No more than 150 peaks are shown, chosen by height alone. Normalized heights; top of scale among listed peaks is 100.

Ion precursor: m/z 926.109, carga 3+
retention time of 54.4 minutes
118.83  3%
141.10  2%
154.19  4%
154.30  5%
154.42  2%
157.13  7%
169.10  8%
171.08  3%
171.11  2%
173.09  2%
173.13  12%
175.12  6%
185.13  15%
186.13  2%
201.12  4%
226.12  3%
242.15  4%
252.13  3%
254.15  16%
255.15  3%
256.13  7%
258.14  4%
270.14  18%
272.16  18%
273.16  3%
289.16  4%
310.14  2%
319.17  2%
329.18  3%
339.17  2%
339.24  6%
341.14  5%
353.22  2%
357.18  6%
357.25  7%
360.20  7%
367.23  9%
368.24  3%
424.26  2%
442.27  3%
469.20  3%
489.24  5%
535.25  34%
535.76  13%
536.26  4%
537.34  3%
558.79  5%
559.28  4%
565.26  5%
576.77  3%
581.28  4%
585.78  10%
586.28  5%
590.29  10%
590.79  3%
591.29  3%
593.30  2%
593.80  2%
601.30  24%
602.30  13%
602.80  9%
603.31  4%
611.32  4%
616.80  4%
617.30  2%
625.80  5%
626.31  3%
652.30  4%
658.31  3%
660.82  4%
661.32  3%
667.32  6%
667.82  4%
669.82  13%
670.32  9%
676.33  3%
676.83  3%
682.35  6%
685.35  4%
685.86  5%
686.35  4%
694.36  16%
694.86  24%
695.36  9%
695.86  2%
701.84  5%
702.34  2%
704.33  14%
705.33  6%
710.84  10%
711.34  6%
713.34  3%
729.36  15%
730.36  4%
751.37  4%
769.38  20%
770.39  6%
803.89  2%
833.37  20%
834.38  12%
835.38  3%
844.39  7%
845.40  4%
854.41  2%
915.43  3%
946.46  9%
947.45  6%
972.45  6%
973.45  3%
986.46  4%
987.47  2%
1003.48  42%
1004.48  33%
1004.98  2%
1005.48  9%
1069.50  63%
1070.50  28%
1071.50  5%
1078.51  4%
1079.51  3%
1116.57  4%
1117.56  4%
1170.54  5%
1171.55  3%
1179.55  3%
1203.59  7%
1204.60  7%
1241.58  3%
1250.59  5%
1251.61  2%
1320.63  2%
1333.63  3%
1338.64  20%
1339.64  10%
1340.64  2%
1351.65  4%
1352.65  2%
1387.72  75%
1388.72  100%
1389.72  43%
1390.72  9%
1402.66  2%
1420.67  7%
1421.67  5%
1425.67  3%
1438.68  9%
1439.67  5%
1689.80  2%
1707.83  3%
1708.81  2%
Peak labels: y1 +R at 175.12, y3 +SG at 319.17, y6 +PGQ at 601.30, y8 +GA at 729.36, y9 +D at 844.39, y10 +A at 915.43, y11 +G at 972.45, y12 +P at 1069.50, y12++ at 535.25, y13 +T at 1170.54, y13++ at 585.78, y14 +A at 1241.58, y15 +P at 1338.64, y15++ at 669.82, y16 +S at 1425.67, y16++ at 713.34, b6 at 611.32, b7 +A at 682.35, b8 +S at 769.38, b11 +PPD at 1078.51, b12 +T at 1179.55, b12++ at 590.29, b13 +A at 1250.59, b13++ at 625.80, b14 +T at 1351.65, b14++ at 676.33, b15 +S at 1438.68, b17++ +PA at 803.89, b18 +T at 1707.83, b18++ at 854.41, y13-H2O++ at 576.77, y15-H2O at 1320.63, y15-H2O++ at 660.82, y16-H2O++ at 704.33, b3-H2O at 256.13, b6-H2O at 593.30, b8-H2O at 751.37, b12-H2O++ at 581.28, b13-H2O++ at 616.80, b14-H2O at 1333.63, b14-H2O++ at 667.32, b15-H2O at 1420.67, b15-H2O++ at 710.84, b18-H2O at 1689.80, internal PA-CO at 141.10, internal PA at 169.10, internal TA at 173.09, internal SL-CO at 173.13, internal SL at 201.12, internal PGA at 226.12, internal PAT-H2O at 252.13, internal PAT at 270.14, internal PPD at 310.14, internal PGAD at 341.14, internal ATSP at 357.18, internal PGADGA at 469.20, y12++ 13C at 535.76, y12++ 13C2 at 536.26, y13++ 13C at 586.28, b12++ 13C at 590.79, b12++ 13C2 at 591.29, y6 13C at 602.30, y6 13C2 at 603.31, b13-H2O++ 13C at 617.30, b13++ 13C at 626.31, y15-H2O++ 13C at 661.32, b14-H2O++ 13C at 667.82, y15++ 13C at 670.32, b14++ 13C at 676.83, b15-H2O++ 13C at 711.34, y8 13C at 730.36, b8 13C at 770.39, y9 13C at 845.40, y11 13C at 973.45, y12 13C at 1070.50, y12 13C2 at 1071.50, b11 13C at 1079.51, y13 13C at 1171.55, b13 13C at 1251.61, y15 13C at 1339.64, y15 13C2 at 1340.64, b14 13C at 1352.65, b15-H2O 13C at 1421.67
Proposed peptides:
#1 SSVSLHASPPDTATSPATPGADGAPGQSGR (prob. 99%)
Precursor neutral mass: 2775.305 Da

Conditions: The biological source of the sample is Marchantia polymorpha. Conditions of this sample: run type: fraction series; material: thallus with rhizoids; pooled conditions: Tak-1, Tak-2, Mpfer-1, Mpmri-1; extract: strong cation exchange fractionation; fraction: SCX fraction 6. Digestion of the proteins employed trypsin. How were the spectra acquired? On Q Exactive Plus, using HCD.